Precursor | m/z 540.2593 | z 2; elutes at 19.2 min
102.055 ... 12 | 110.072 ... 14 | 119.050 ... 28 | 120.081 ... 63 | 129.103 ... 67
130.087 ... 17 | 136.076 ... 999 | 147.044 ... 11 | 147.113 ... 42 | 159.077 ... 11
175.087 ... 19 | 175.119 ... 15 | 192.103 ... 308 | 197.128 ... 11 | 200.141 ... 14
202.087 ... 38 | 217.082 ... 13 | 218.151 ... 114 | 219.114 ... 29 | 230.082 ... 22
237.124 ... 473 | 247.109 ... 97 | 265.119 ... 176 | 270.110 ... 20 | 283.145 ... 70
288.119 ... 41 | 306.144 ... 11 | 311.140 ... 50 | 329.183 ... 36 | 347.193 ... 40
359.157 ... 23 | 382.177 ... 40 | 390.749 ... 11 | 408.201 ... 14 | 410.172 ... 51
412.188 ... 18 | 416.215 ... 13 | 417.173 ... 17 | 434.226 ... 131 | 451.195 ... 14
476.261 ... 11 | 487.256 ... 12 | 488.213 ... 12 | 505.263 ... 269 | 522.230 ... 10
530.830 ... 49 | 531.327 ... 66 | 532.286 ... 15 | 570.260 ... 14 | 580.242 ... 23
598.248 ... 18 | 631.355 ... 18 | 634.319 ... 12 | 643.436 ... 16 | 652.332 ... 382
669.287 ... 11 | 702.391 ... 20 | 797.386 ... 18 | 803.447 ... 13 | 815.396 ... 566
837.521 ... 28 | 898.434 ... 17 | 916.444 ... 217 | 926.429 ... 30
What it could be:
1. YTYFASEAK - 0.99
Mods: none; Formula: C51H70N10O16; Calculated monoisotopic mass: 1078.4971 Da; Cleavages seen: 8 of 8; Neutral mass: 1078.504 Da; Residues the ladder does not order: none
Labelled peaks:
  147.11 y1
  218.15 y2
  347.19 y3
  434.23 y4
  505.26 y5
  652.33 y6
  815.40 y7
  408.20 y7²⁺
  916.44 y8
  265.12 b2
  129.10 y1-H2O
  130.09 y1-NH3
  200.14 y2-H2O
  329.18 y3-H2O
  416.22 y4-H2O
  487.26 y5-H2O
  634.32 y6-H2O
  797.39 y7-H2O
  898.43 y8-H2O
  247.11 b2-H2O
  410.17 b3-H2O
  237.12 a2
  159.08 int AS
  217.08 int SE
  219.11 int FA
  270.11 int ASE-H2O
  283.15 int YF-CO
  288.12 int ASE
  306.14 int FAS
  311.14 int YF
  359.16 int ASEA
  382.18 int YFA
  412.19 int TYF
  102.06 imm(E)
  120.08 imm(F)
  136.08 imm(Y)

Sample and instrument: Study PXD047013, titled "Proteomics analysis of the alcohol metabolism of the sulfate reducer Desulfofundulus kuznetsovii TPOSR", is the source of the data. This sample is of Desulfofundulus sp. TPOSR origin. Recorded for this sample: strain: TPOSR (DSM 110707); genome: GCF_011393055.1; material: cells; treatment: lactate (20 mM) as electron donor; time: mid-exponential phase. Proteins were digested with trypsin. Spectra from Orbitrap Exploris 480, fragmentation method HCD.